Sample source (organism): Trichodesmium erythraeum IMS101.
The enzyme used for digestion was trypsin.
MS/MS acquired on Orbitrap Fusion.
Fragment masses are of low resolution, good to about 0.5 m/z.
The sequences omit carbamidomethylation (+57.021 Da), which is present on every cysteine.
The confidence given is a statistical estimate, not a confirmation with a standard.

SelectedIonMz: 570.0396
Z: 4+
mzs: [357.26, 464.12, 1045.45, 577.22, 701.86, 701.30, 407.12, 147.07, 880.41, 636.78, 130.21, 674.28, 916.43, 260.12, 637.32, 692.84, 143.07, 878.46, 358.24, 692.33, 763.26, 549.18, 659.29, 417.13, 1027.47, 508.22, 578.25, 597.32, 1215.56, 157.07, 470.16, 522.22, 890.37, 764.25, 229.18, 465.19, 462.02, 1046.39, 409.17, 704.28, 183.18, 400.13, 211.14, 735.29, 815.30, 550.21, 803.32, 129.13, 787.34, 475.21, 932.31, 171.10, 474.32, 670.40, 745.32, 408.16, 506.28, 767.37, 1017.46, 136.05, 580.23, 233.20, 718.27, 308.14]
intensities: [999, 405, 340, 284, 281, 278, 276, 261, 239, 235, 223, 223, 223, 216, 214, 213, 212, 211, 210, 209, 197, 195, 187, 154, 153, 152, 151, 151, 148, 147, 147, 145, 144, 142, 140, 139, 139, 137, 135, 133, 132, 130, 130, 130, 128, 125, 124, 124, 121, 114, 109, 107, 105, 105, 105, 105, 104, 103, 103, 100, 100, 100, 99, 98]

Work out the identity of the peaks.
y1 +K 147.07, y2 +L 260.12, y3 +P 357.26, y4 +I 470.16, y8 878.46, y9(2+) +H 508.22, y11 +SI 1215.56, y12(2+) +G 636.78, y13(2+) +E 701.86, b2 +M(+15.99)C 308.14, b3 +V 407.12, b4 +G 464.12, b5 +I 577.22, b7 +EG 763.26, a5 549.18, a7 735.29, y3 M+1 358.24, b3 M+1 408.16, b4 M+1 465.19

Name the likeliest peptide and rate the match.
M(+15.99)CVGIEGLEGSIHGHDVIPLK (99%)

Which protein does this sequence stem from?
Transketolase-like (Tery_0721, Q118C1), residues 260 to 280.

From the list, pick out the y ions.
y1, y2, y3, y4, y8, y9, y11, y12 and y13.